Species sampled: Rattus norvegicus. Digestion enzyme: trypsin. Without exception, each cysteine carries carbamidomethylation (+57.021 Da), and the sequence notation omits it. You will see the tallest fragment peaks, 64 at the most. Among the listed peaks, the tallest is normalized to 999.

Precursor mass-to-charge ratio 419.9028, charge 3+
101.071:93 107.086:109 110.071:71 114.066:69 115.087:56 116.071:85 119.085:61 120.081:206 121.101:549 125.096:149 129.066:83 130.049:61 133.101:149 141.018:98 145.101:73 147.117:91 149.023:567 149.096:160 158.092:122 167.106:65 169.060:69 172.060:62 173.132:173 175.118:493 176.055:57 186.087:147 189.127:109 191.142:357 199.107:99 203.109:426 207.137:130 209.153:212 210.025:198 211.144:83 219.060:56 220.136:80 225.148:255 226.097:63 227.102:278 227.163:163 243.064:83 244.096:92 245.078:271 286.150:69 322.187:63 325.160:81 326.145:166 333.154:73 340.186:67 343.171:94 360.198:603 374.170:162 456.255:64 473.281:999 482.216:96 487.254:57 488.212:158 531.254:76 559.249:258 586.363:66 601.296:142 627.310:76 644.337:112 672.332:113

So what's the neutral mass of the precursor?
1256.687 Da, from (m/z − 1.00728) × 3.

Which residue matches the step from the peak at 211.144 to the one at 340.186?
With a residue mass of 129.043, glutamate (E) matches the gap of 129.042.

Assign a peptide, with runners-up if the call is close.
{"IPEFNAIIGQR": "confident, 99%"}

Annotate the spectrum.
175.12 y1; 360.20 y3; 473.28 y4; 586.36 y5; 211.14 b2; 340.19 b3; 487.25 b4; 601.30 b5; 672.33 b6; 158.09 y1-NH3; 286.15 y2-NH3; 343.17 y3-NH3; 456.26 y4-NH3; 644.34 a6; 333.15 int FNA; 374.17 int PEF; 488.21 int PEFN; 559.25 int PEFNA; 101.07 Imm-Q; 120.08 Imm-F